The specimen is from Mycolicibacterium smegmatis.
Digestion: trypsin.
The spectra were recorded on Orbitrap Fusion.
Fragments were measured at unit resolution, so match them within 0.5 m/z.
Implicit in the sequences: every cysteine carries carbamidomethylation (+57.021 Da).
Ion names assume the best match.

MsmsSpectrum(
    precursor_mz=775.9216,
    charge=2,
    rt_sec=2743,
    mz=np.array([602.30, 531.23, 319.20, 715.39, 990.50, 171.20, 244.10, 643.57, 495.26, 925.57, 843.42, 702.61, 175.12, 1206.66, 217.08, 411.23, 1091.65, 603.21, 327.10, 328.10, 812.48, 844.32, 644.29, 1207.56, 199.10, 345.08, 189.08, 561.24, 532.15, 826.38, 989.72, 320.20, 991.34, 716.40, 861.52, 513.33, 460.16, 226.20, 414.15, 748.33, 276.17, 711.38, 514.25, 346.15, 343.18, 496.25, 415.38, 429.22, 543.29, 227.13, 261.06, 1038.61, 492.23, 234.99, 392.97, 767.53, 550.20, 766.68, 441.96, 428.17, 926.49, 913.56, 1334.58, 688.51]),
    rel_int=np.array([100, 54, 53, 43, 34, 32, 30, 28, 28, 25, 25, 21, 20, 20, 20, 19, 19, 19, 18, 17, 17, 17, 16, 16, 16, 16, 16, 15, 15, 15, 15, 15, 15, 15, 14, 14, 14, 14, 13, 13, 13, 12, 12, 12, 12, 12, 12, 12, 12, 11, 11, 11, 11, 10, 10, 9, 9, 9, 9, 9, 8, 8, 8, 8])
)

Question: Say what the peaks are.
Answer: 171.20: a2; 244.10: y2-NH3; 495.26: y4 or b5-H2O; 925.57: y8; 1206.66: y11-NH3; 812.48: y7; 1207.56: y11-NH3 M+1; 199.10: b2; 513.33: b5; 414.15: a4; 261.06: y2; 1038.61: y9; 1334.58: y12-H2O

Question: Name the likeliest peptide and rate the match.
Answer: VVENAIIGM(+15.99)LPHNK - 99%